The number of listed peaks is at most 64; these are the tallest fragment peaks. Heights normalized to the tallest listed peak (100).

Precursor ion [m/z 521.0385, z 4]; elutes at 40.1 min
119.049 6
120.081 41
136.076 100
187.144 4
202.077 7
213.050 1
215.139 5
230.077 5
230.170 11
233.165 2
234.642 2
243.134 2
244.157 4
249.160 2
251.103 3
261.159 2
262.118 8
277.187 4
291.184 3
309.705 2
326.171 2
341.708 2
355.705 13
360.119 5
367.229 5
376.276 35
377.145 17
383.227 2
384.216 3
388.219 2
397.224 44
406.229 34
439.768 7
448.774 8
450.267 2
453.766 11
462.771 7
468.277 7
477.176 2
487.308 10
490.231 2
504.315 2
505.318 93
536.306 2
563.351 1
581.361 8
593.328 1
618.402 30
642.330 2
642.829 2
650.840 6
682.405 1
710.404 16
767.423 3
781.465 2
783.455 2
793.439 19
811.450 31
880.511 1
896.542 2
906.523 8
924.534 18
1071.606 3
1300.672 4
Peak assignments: 120.081 (imm(F)), 136.076 (imm(Y)), 187.144 (TL-CO internal), 215.139 (TL internal), 230.077 (ND internal), 230.170 (whole tag), 233.165 (IF-CO internal), 234.642 (b2 2+), 243.134 (LE internal), 244.157 (y2-H2O 2+), 261.159 (IF internal), 262.118 (FN internal), 291.184 (b3 2+), 309.705 (y3 2+), 355.705 (b4 2+), 367.229 (b1), 376.276 (y1), 377.145 (FND internal), 397.224 (b5-H2O 2+), 406.229 (b5 2+), 450.267 (b2-H2O), 453.766 (b6-H2O 2+), 462.771 (b6 2+), 468.277 (b2), 487.308 (y2-H2O), 490.231 (IFND internal), 505.318 (y2), 536.306 (b7 2+), 563.351 (b3-H2O), 581.361 (b3), 593.328 (b8 2+), 618.402 (y3), 642.330 (b9-NH3 2+), 642.829 (b9-NH3 2+ isotope), 650.840 (b9 2+), 682.405 (a4), 710.404 (b4), 781.465 (y4), 783.455 (a5), 793.439 (b5-H2O), 811.450 (b5), 896.542 (a6), 906.523 (b6-H2O), 924.534 (b6), 1071.606 (b7), 1300.672 (b9)
What it could be: {"[+229.1629]-HTLETIFNDYIEK[+229.1629]": 0.99}
Modified residues: a TMT 6/10/11-plex tag on the N-terminus and a TMT 6/10/11-plex tag on K13 | Theoretical neutral mass: 2080.1247 Da | Mass error: +0.1 ppm | Share of listed intensity explained: 91% | Backbone bonds with an ion: 12 of 12 | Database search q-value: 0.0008 | Residues whose order the peaks leave open: none

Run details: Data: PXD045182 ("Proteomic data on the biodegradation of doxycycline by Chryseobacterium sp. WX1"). Organism of origin: Chryseobacterium sp. P567. Digest: trypsin. Instrument: Orbitrap Exploris 480, HCD.